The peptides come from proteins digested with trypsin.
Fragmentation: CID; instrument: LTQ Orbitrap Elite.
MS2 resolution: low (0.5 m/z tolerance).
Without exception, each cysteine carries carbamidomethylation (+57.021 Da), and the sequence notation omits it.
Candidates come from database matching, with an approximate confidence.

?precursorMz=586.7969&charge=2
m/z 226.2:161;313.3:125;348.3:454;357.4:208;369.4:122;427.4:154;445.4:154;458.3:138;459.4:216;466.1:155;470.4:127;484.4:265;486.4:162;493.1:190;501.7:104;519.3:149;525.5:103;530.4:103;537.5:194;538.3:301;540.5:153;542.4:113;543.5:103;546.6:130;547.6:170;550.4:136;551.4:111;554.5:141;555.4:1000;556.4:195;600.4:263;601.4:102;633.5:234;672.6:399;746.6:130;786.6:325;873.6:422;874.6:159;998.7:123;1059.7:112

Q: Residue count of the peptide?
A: It has 12 residues.

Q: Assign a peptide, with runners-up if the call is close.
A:
#1 LGESNVPQSGGK: good, 90%

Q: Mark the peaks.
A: 348.3 is y4 | 672.6 is y7 | 786.6 is y8 | 873.6 is y9 | 1059.7 is y11 | 530.4 is y11^2 | 600.4 is b6 | 458.3 is y5-H2O | 459.4 is y5-NH3 | 484.4 is b5-NH3 | 998.7 is a11 | 601.4 is b6 M+1 | 874.6 is y9 M+1